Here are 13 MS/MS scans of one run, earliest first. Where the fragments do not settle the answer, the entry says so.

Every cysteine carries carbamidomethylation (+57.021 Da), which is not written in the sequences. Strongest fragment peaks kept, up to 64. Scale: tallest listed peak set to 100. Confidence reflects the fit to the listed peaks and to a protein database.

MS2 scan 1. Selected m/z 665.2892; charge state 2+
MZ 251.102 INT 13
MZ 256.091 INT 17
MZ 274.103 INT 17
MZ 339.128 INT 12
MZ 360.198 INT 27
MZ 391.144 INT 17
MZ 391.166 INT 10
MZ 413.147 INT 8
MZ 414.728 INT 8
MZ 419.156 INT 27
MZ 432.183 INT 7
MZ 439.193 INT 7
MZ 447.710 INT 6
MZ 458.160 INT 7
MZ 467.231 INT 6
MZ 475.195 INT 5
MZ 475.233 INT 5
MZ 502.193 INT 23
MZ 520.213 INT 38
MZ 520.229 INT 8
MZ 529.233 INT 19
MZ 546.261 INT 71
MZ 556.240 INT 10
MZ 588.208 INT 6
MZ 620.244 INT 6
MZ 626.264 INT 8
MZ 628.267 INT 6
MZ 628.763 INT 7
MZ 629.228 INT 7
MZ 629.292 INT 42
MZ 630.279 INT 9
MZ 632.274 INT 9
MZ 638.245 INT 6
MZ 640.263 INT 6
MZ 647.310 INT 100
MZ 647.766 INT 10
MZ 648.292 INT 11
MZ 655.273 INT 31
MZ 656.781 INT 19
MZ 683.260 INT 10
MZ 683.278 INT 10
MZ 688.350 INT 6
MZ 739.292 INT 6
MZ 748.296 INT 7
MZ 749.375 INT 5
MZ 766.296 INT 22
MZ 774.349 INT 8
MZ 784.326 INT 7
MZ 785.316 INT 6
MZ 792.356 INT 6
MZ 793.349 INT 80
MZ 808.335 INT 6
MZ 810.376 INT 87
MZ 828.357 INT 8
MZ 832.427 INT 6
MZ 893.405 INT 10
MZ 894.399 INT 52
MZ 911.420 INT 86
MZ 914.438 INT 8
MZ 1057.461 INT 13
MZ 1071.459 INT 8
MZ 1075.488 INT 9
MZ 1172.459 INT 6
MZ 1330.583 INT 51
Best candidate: GT[-18.0106]DYTYTADGQR (confidence 60%); or GTD[-18.0106]YTYTADGQR (confidence 25%); or anything else (confidence 15%)
The peaks do not settle the modification site.
Matched peaks under the best match: b3 = 256.091, y3 = 360.198, b4 = 419.156, y8-17^2+ = 447.710, y4 = 475.233, b5-18 = 502.193, b5 = 520.213, y5-17 = 529.233, y5 = 546.261, y11-17^2+ = 628.267, y11-17^2+ M+1 = 628.763, y6-18 = 629.292, y6-17 = 630.279, y6 = 647.310, a6 = 655.273, p-17^2+ = 656.781, b6 = 683.260, b7-18 = 766.296, b7 = 784.326, y7-18 = 792.356, y7-17 = 793.349, y7 = 810.376, y8-18 = 893.405, y8-17 = 894.399, y8 = 911.420, y9-17 = 1057.461

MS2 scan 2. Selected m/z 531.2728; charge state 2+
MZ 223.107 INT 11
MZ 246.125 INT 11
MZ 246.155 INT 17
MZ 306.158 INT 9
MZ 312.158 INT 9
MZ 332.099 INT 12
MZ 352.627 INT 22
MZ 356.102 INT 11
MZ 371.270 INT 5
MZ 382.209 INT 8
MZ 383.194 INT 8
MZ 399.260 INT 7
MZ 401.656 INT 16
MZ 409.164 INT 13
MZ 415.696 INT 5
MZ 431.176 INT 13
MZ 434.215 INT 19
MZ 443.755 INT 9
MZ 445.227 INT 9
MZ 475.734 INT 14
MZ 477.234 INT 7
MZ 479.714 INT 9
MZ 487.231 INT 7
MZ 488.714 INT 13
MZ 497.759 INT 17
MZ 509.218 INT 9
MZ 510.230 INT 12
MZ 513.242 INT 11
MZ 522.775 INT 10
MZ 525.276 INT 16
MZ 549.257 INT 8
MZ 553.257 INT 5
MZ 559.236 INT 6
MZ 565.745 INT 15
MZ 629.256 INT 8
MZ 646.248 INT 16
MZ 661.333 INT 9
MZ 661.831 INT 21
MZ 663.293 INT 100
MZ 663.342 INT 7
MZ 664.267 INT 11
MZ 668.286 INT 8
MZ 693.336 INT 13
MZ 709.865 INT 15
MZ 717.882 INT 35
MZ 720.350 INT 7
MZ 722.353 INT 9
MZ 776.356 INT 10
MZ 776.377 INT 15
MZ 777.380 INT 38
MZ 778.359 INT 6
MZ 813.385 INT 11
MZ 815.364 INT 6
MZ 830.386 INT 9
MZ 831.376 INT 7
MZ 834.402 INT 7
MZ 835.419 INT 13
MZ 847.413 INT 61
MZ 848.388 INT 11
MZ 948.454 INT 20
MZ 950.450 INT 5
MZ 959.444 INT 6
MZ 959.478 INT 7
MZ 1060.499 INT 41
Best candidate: LTALNN[+0.9840]GMAR (confidence 90%); or LTALN[+0.9840]NGMAR (confidence 5%)
The peaks do not settle the modification site.
Matched peaks under the best match: y2 = 246.155, b4 = 399.260, y8-17^2+ = 415.696, y4 = 434.215, y6 = 663.293, y7 = 776.377, y8-17 = 830.386, y8 = 847.413, y9 = 948.454

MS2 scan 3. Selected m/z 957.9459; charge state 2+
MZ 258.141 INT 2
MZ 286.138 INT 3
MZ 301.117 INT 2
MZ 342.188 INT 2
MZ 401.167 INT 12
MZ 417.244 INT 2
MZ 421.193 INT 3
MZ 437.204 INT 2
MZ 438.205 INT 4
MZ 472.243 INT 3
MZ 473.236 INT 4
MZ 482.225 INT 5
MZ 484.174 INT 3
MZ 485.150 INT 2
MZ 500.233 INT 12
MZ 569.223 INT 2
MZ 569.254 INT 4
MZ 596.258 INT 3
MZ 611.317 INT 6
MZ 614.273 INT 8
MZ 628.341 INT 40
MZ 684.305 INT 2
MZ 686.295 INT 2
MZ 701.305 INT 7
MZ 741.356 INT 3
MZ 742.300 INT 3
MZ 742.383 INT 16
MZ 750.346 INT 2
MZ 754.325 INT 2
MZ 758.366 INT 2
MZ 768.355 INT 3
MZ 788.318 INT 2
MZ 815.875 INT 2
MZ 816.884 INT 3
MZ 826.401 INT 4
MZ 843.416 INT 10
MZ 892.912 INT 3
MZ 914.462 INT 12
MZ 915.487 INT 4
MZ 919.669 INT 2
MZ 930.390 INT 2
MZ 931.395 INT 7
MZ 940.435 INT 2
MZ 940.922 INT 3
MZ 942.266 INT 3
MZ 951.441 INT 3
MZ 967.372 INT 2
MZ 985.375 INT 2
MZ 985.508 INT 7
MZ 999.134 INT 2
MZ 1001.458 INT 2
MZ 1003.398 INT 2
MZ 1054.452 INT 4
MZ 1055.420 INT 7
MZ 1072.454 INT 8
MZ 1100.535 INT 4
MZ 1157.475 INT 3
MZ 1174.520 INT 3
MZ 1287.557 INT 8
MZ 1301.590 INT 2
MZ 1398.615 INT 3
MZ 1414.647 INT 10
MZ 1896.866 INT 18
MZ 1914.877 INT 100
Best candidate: DGLDVNSNN[+0.9840]AATNPNGVNK (confidence 95%)
Matched peaks: a3 = 258.141, b3 = 286.138, b4 = 401.167, y4 = 417.244, b5-18 = 482.225, b5 = 500.233, b6-18 = 596.258, y6-17 = 611.317, b6 = 614.273, y6 = 628.341, b7 = 701.305, y7 = 742.383, y8-17 = 826.401, y8 = 843.416, y9 = 914.462, b9 = 930.390, y10 = 985.508, b11-18 = 1054.452, b11-17 = 1055.420, b11 = 1072.454, y11 = 1100.535, b13 = 1287.557, y13 = 1301.590, y14-17 = 1398.615, p = 1914.877

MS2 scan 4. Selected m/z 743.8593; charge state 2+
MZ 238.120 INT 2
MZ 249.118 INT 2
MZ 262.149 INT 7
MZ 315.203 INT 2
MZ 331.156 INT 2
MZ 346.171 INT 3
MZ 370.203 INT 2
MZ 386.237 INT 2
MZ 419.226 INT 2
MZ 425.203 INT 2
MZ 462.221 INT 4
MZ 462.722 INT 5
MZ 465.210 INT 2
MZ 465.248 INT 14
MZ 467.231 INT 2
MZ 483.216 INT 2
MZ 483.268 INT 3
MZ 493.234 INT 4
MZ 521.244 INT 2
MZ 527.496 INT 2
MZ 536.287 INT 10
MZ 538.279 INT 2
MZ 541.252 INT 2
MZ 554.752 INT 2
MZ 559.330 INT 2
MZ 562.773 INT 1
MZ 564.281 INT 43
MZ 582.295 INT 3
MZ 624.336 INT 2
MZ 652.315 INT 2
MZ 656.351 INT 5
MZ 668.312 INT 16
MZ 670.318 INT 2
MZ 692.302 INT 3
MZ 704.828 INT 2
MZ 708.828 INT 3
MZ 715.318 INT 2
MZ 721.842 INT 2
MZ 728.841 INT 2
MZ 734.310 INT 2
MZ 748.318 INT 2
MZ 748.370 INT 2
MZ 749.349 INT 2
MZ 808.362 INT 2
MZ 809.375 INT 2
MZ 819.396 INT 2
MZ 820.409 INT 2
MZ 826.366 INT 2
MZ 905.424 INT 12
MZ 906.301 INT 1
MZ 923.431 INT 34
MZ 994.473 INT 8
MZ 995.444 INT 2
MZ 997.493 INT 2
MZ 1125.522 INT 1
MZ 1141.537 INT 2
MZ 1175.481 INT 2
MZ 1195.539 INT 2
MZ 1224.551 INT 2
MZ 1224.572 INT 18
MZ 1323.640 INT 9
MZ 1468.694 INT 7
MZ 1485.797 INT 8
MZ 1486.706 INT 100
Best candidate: YVT[-18.0106]FAPSAPGHDSR (confidence 90%)
Matched peaks: y2 = 262.149, b3 = 346.171, y9^2+ = 462.221, a5 = 536.287, b5 = 564.281, y6 = 668.312, b7 = 748.370, y8-18 = 808.362, b8 = 819.396, y8 = 826.366, y9-18 = 905.424, y9 = 923.431, y10 = 994.473, y11 = 1141.537, y12 = 1224.572, y13 = 1323.640, p = 1486.706

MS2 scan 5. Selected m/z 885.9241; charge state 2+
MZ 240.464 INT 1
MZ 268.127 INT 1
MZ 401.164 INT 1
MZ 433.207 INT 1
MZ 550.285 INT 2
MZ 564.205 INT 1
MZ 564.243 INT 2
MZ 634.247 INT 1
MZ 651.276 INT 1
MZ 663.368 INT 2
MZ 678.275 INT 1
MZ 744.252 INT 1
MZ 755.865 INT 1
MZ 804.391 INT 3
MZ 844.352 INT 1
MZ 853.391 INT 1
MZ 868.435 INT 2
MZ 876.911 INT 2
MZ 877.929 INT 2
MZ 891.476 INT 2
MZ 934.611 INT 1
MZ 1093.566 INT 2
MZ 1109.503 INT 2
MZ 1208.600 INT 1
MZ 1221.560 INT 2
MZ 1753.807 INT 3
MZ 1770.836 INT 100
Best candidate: YPSTNN[+0.9840]TTEVIQSTSK (confidence 90%)
Matched peaks: y5 = 550.285, y6 = 663.368, b6 = 678.275, y14^2+ = 755.865, y15^2+ = 804.391, p-18^2+ = 876.911, y8 = 891.476, y10 = 1093.566, y11 = 1208.600, b11 = 1221.560, p = 1770.836

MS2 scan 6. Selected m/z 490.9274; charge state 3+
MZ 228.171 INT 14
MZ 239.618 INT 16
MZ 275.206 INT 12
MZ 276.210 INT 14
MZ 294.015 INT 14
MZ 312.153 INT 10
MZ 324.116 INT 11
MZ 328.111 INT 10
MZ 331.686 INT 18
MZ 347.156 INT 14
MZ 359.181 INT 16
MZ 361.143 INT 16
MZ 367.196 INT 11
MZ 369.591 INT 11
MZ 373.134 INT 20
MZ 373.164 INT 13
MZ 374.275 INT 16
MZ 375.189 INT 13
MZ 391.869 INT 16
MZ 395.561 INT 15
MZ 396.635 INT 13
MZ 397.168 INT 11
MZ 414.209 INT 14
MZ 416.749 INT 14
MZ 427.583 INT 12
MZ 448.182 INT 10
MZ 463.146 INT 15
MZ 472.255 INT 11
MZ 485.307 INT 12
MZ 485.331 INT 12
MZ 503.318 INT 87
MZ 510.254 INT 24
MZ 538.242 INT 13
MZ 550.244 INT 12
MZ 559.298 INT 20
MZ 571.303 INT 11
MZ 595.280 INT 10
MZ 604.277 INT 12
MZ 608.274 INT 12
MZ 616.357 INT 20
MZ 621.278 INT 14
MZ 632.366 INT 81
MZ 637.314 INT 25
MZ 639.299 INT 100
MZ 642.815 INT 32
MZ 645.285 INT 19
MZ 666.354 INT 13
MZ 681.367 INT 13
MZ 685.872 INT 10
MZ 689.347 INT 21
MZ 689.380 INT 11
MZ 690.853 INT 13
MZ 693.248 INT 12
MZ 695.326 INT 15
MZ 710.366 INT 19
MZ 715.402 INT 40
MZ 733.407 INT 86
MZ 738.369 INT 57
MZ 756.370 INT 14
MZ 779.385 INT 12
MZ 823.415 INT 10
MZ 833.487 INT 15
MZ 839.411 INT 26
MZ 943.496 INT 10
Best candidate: TLTPDE[-18.0106]VTEEVKK (confidence 40%); or TLTPDEVT[-18.0106]EEVKK (confidence 15%); or T[-18.0106]LTPDEVTEEVKK (confidence 10%); or TLT[-18.0106]PDEVTEEVKK (confidence 10%); or anything else (confidence 25%)
The peaks do not settle the modification site.
Matched peaks under the best match: int(VK) = 228.171, y2 = 275.206, int(E[-18.0106]VT) = 312.153, int(PDE[-18.0106]) = 324.116, y3 = 374.275, y7^2+ = 416.749, y8^2+ = 472.255, y4-18 = 485.307, y4 = 503.318, b5-18 = 510.254, b6-18 = 621.278, y5 = 632.366, b6 = 639.299, a7 = 710.366, y6-18 = 715.402, y6 = 733.407, b7 = 738.369, b8 = 839.411, y8 = 943.496

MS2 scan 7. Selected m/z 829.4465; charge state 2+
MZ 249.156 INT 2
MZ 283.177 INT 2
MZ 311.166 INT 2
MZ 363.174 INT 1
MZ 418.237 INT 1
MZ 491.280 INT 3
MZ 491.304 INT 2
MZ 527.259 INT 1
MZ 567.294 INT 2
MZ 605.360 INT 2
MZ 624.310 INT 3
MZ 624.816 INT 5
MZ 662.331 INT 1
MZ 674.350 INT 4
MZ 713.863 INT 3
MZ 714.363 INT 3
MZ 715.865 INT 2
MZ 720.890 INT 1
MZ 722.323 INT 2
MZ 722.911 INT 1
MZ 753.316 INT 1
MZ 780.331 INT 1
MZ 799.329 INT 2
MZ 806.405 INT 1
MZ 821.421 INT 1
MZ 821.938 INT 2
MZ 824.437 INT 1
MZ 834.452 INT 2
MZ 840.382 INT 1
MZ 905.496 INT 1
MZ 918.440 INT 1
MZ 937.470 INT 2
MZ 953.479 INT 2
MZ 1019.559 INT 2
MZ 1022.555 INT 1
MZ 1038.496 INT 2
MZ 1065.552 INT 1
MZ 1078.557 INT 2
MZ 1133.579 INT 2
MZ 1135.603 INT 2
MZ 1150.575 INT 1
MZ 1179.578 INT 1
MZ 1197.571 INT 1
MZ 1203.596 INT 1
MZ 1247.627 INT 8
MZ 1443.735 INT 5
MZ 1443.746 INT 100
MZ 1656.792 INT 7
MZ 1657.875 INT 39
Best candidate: TIPVNGGNATEIKDTK (confidence 75%); or anything else (confidence 25%)
Matched peaks: y4 = 491.280, y11^2+ = 567.294, y12^2+ = 624.310, y14-17^2+ = 713.863, y14-17^2+ M+1 = 714.363, b9-18 = 806.405, b9 = 824.437, y7 = 834.452, y8 = 905.496, y11 = 1133.579, b12-17 = 1150.575, y12 = 1247.627, y14 = 1443.746, p = 1657.875

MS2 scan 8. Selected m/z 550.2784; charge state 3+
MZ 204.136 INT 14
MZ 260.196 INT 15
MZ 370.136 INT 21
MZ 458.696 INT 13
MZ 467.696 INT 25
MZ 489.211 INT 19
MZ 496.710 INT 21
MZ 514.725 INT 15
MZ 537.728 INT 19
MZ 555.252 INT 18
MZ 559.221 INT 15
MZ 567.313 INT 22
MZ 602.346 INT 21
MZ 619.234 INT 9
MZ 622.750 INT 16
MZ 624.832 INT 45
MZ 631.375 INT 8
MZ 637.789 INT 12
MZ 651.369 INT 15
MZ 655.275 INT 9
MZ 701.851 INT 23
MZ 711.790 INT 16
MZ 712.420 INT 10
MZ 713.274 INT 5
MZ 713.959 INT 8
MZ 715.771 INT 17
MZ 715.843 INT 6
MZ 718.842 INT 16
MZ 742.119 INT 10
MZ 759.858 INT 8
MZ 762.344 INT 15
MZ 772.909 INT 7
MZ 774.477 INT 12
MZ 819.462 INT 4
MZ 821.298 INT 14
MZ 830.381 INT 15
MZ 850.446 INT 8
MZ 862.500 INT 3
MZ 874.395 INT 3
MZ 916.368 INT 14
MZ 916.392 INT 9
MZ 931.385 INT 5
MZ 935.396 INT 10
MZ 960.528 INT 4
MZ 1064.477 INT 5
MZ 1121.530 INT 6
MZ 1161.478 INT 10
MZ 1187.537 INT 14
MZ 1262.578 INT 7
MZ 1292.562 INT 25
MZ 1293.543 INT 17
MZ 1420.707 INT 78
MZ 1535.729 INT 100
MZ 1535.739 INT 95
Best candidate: IDGN[+0.9840]DRDFLGTSLPK (confidence 98%)
Matched peaks: b8-18^2+ = 458.696, b8^2+ = 467.696, y10^2+ = 567.313, y6 = 602.346, y11^2+ = 624.832, b12-18^2+ = 637.789, b6-17 = 655.275, y13-18^2+ = 701.851, y14-17^2+ = 759.858, y8 = 862.500, b8-18 = 916.368, b11-18 = 1187.537, b12 = 1292.562, y13 = 1420.707, y14 = 1535.729

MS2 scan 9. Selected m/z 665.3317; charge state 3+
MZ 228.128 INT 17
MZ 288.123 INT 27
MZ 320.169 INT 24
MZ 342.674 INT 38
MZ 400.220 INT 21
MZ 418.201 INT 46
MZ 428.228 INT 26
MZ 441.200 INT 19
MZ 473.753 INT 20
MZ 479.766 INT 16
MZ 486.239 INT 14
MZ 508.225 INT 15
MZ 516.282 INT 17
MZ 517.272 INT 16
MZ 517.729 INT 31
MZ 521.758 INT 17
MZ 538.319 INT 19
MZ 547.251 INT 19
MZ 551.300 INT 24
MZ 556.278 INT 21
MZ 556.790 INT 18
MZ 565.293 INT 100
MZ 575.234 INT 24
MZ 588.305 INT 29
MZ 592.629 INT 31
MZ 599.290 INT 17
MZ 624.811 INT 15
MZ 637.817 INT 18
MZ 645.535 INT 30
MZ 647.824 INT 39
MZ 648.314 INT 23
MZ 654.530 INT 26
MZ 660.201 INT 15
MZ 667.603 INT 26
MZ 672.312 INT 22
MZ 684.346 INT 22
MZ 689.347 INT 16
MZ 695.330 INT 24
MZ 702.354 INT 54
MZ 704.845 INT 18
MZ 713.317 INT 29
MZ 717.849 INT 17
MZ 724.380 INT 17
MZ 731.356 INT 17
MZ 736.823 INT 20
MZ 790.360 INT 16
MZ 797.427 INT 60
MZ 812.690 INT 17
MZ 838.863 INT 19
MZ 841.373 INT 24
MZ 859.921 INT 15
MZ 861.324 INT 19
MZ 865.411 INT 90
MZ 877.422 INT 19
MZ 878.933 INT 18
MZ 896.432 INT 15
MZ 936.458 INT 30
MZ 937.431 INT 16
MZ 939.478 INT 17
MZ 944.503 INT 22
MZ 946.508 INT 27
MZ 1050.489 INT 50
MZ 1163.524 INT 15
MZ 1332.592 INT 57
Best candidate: AGIRNN[+0.9840]GIFNAYNAVENR (confidence 65%); or AGIRN[+0.9840]NGIFNAYNAVENR (confidence 25%)
The peaks do not settle the modification site.
Matched peaks under the best match: b7^2+ = 342.674, y3 = 418.201, y4 = 517.272, b11-18^2+ = 556.278, b11^2+ = 565.293, y5 = 588.305, y10^2+ = 599.290, b12-18^2+ = 637.817, b7 = 684.346, b13-17^2+ = 695.330, y6 = 702.354, y14-17^2+ = 790.360, b8 = 797.427, y7 = 865.411, y8 = 936.458, b9 = 944.503, y9 = 1050.489

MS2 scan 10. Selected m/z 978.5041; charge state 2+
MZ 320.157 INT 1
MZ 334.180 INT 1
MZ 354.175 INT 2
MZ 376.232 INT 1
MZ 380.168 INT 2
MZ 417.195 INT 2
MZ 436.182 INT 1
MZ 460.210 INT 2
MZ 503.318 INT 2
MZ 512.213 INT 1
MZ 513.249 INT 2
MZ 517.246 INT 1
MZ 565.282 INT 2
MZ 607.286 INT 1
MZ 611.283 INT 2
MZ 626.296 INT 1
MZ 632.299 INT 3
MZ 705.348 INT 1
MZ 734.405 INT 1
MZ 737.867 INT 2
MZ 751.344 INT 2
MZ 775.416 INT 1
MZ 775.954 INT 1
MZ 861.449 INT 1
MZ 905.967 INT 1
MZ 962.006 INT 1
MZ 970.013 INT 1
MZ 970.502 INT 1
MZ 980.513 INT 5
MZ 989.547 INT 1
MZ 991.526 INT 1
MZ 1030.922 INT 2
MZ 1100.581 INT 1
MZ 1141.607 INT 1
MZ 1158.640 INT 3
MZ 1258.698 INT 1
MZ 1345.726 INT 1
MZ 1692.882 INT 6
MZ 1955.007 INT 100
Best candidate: YVGSGFSVGLQGSVN[+0.9840]KIDK (confidence 50%); or YVGSGFSVGLQ[+0.9840]GSVNKIDK (confidence 25%); or anything else (confidence 25%)
The peaks do not settle the modification site.
Matched peaks under the best match: b3 = 320.157, y4 = 503.318, b6 = 611.283, y15^2+ = 775.416, y11-18 = 1141.607, y12 = 1258.698, y13 = 1345.726

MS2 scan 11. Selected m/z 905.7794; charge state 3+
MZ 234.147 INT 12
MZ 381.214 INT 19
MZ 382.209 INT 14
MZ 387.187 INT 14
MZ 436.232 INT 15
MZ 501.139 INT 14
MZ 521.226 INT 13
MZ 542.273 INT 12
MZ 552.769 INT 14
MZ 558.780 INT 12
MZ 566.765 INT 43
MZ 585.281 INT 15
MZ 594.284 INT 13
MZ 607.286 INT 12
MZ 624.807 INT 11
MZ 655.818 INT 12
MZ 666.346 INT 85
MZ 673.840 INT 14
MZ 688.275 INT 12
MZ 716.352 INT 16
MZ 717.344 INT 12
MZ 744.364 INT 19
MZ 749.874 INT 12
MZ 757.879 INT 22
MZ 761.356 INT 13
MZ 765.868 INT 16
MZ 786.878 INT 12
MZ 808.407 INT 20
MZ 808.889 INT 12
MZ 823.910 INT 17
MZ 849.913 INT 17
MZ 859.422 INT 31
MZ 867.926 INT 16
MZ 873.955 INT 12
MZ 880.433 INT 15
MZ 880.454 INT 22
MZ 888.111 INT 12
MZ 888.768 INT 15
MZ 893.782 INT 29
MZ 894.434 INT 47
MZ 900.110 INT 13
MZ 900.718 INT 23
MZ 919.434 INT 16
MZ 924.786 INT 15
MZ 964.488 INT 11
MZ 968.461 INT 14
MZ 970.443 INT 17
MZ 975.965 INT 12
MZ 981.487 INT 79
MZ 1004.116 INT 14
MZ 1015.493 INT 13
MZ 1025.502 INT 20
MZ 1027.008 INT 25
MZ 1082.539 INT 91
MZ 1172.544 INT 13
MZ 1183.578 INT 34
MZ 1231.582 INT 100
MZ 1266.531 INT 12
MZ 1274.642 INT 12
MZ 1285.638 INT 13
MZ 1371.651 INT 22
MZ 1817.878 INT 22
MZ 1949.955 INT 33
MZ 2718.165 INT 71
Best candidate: N[+0.9840]TITKTDADGNVISTTTTDVPTSFSK (confidence 40%); or NTITKTDADGN[+0.9840]VISTTTTDVPTSFSK (confidence 40%); or anything else (confidence 20%)
The peaks do not settle the modification site.
Matched peaks under the best match: y2 = 234.147, y3 = 381.214, b5-17 = 542.273, b11^2+ = 566.765, b12-18^2+ = 607.286, y6 = 666.346, b14^2+ = 716.352, b15-18^2+ = 757.879, b16-18^2+ = 808.407, b16-17^2+ = 808.889, b17-17^2+ = 859.422, b17^2+ = 867.926, y8 = 880.433, p-17^3+ = 900.110, b19^2+ = 975.965, y9 = 981.487, b20^2+ = 1025.502, y10 = 1082.539, y11 = 1183.578, b12 = 1231.582, y13 = 1371.651, b18-18 = 1817.878

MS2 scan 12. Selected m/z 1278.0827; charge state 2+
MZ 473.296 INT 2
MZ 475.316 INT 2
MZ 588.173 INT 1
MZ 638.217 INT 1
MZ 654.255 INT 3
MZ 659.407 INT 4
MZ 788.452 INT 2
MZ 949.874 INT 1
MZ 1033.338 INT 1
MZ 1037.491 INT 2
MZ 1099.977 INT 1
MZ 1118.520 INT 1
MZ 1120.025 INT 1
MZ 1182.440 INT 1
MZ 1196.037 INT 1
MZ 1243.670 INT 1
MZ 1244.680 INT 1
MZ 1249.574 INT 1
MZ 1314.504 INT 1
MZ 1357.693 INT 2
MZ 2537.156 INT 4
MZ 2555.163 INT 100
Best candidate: GFDYGNNAMDIN[+0.9840]PEDIESVNVLK (confidence 45%); or GFDYGNN[+0.9840]AMDINPEDIESVNVLK (confidence 30%); or anything else (confidence 25%)
The peaks do not settle the modification site.
Matched peaks under the best match: b6 = 654.255, y6 = 659.407, y7 = 788.452, y20^2+ = 1118.520, y22^2+ = 1249.574, y12 = 1357.693, p = 2555.163

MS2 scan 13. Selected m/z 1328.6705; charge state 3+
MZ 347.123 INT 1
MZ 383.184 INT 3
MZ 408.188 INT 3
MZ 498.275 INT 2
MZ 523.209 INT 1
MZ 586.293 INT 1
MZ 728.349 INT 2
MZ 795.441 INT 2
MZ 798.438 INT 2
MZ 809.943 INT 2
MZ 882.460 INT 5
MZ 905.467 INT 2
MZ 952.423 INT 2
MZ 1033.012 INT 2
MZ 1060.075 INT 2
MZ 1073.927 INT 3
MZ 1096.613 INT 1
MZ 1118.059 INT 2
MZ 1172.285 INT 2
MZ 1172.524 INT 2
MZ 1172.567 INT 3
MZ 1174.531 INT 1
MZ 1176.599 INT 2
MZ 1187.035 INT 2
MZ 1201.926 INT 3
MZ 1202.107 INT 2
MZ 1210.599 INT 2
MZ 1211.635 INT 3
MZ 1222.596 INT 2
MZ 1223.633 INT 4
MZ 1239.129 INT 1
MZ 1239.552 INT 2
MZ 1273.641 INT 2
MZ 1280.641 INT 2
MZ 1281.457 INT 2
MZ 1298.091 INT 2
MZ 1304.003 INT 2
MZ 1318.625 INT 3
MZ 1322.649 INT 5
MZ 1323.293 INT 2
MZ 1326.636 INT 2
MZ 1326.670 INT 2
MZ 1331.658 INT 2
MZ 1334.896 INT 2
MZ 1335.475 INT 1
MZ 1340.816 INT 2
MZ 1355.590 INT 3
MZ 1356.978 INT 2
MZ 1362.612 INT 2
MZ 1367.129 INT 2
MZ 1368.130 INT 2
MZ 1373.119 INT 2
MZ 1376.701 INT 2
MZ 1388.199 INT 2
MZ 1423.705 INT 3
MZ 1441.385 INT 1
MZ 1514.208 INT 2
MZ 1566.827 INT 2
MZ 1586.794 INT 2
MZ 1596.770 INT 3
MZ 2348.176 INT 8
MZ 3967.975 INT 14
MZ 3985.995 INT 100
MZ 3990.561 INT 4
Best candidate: TTVTNFGLAHVANVDPFYNTALAGSNPN[+0.9840]LTSPLSFGFK (confidence 30%); or TTVTNFGLAHVANVDPFYN[+0.9840]TALAGSNPNLTSPLSFGFK (confidence 15%); or TTVTNFGLAHVANVDPFYNTALAGSNPNLTSPLSFGFK via the M+1 peak (confidence 5%); or anything else (confidence 50%)
Matched peaks under the best match: y4 = 498.275, y7 = 795.441, y8 = 882.460, b9 = 905.467, y10 = 1096.613, y11 = 1211.635, y23^2+ = 1222.596, p-18^3+ = 1322.649, b13 = 1326.670, b31-17^2+ = 1586.794

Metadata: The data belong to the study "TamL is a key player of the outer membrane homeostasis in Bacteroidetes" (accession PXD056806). The biological material was derived from Flavobacterium johnsoniae. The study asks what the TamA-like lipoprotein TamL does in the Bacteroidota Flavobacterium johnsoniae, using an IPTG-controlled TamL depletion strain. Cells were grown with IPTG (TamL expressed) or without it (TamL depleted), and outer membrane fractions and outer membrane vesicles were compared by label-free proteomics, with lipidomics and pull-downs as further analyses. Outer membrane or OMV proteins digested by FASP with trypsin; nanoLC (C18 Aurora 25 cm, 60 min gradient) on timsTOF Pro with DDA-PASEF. The sample: medium: CYE medium. Proteolysis was carried out with trypsin. Spectrometer: timsTOF Pro.